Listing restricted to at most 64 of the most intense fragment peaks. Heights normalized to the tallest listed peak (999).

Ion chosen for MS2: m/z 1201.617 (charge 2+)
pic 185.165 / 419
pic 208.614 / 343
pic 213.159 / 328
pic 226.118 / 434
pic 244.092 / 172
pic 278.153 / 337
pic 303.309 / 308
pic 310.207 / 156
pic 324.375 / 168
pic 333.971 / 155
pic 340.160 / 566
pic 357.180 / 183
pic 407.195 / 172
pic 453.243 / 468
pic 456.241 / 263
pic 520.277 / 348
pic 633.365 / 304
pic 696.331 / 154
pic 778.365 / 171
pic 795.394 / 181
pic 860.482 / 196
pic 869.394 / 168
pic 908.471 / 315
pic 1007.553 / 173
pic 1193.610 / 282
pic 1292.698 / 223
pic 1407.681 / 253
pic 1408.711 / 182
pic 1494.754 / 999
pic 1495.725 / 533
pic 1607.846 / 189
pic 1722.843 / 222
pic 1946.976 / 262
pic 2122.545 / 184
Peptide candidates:
* VLAGDPQNISDVDAFNLLLEMK, 99%
Modifications: none
Elemental formula: C106H172N26O35S
Monoisotopic mass: 2401.2199 Da
Explained intensity: 69%
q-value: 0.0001
Residues whose order the peaks leave open: V1-L2, A3-D5, P6-N8, S10-D11, D13-A14, N16-L17, M21-K22
Peak identities:
185.165,a_2
213.159,b_2
226.118,PQ internal
244.092,AGD internal
278.153,y_2
340.160,PQN internal
407.195,y_3
453.243,PQNI internal
456.241,b_5
520.277,y_4
633.365,y_5
778.365,b_8-17
795.394,b_8
860.482,y_7
908.471,b_9
1007.553,y_8
1193.610,y_10
1292.698,y_11
1494.754,y_13
1607.846,y_14
1946.976,y_17

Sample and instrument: The sample material stems from Mus musculus. Experimental condition: strain: NIH-3T3; material: fibroblast cells; treatment: retroviral transduction of ARHGAP36-LAP; time: 24 hours after transduction; medium: DMEM with 10% calf serum; extract: LAP tandem affinity purification (anti-GFP and S-protein beads), on-bead digest. The proteins were cleaved with trypsin.